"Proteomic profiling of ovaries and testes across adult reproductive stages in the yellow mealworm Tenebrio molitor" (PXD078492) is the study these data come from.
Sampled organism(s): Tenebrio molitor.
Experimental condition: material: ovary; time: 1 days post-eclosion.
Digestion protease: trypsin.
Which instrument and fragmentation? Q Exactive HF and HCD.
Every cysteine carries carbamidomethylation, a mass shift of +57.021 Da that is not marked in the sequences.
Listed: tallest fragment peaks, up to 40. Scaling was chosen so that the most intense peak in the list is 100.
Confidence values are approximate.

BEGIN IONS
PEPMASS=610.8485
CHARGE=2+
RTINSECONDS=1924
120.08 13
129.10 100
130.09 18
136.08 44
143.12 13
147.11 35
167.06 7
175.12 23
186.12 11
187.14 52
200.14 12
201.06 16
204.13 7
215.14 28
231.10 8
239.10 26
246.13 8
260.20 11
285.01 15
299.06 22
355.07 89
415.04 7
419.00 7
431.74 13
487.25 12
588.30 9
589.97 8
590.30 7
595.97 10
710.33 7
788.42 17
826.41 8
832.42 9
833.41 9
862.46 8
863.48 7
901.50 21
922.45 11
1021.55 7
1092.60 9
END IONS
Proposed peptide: KAEEFKDIIK (confidence 90%)
Mods: none
Calculated mass: 1219.6812 Da
Precursor mass error: +1.0 ppm
Share of listed intensity explained: 28%
Backbone bonds with an ion: 4 of 9
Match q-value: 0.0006
Source protein: Arginase (GEV33_009950, A0A8J6HE41)
Location: 208-217
Peak identities: 147.11: y1, 260.20: y2, 1021.55: y8, 1092.60: y9, 200.14: b2, 129.10: y1-H2O, 130.09: y1-NH3, 120.08: Imm-F